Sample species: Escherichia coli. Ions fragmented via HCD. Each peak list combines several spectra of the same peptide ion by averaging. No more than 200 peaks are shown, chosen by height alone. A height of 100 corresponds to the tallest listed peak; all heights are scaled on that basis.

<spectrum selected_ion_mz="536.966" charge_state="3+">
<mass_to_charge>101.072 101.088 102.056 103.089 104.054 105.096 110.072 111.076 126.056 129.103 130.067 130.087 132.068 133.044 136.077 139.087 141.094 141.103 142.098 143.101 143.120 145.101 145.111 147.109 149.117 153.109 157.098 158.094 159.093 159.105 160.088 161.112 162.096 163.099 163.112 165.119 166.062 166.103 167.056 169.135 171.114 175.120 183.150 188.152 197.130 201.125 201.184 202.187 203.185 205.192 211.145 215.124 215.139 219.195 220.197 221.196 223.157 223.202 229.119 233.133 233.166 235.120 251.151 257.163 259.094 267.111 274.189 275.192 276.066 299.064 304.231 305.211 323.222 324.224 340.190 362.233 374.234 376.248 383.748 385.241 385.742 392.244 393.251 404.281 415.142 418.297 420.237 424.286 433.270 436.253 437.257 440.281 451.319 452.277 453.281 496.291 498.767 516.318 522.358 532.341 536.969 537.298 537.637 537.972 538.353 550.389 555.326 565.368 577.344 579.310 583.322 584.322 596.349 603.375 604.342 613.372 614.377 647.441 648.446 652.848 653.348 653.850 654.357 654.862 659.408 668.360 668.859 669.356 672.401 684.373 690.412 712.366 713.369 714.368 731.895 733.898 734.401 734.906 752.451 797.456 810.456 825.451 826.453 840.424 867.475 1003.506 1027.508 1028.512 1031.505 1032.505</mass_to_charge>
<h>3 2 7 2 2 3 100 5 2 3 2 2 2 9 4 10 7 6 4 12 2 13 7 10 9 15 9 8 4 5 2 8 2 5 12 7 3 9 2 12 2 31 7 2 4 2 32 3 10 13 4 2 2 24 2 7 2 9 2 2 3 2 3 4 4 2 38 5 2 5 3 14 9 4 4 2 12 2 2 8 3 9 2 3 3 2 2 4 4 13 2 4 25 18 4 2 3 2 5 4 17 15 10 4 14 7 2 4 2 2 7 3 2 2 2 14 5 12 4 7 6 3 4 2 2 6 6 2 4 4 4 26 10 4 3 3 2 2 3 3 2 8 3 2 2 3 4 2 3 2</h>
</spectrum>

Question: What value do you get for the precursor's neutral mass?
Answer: Subtract 1.00728 from the m/z and multiply the result by 3: 1607.876 Da.

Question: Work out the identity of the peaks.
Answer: y1 +R = 175.120; y2 +V = 274.189; y4 +LE = 516.318; y5 +P = 613.372; y6²⁺ +R = 385.241; y9²⁺ +IC[+57.0215]D = 579.310; b2 +[+304.2054]-FI = 565.368; b4 +C[+57.0215]D = 840.424; b5²⁺ +R = 498.767; b8²⁺ +PLE = 668.360; y1-NH3 = 158.094; y2-NH3 = 257.163; y5-NH3 = 596.349; y6-NH3 = 752.451; y7-NH3 = 867.475; y8-NH3 = 1027.508; a1 = 424.286; p³⁺ = 536.969; imm(E) = 102.056; imm(C(cam)) = 133.044; cleaved tag = 305.211; y2 iso1 = 275.192; y6²⁺ iso1 = 385.742; p³⁺ iso1 = 537.298; p³⁺ iso2 = 537.637; p³⁺ iso3 = 537.972; y5 iso1 = 614.377; b8²⁺ iso1 = 668.859; b8²⁺ iso2 = 669.356; y8-NH3 iso1 = 1028.512

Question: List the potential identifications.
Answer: [+304.2054]-FIC[+57.0215]DRPLEVR
How sure: confident, 99%

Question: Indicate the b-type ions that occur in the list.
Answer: b2, b4, b5 and b8.

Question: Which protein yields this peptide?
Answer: Acyl-CoA thioesterase 2 (tesB, P0AGG2), residues 152 to 161.

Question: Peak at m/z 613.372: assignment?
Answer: m/z: 613.372 | Ion: y5 | Description: the last 5 residues (PLEVR), charge 1+

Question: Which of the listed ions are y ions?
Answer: y1, y2, y4, y5, y6 and y9.